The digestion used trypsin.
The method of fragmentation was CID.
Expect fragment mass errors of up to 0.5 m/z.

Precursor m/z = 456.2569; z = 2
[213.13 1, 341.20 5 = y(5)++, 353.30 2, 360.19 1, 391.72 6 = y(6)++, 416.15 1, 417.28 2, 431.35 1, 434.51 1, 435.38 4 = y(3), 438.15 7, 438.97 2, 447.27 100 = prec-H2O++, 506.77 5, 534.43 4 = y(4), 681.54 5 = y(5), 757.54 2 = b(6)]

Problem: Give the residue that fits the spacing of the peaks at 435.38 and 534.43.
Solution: The spacing of 99.05 matches valine (V), whose residue mass is 99.07.

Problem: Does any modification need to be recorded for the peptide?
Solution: Yes, a heavy SILAC label on R6 and a heavy SILAC label on K7.

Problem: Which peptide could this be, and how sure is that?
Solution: ETFVNR(+10)K(+8), probability 99%

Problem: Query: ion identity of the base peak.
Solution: Identity of m/z 447.27: prec-H2O++ - the whole peptide after loss of water.

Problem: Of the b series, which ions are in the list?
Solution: b6.

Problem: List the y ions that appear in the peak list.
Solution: y3, y4, y5 and y6.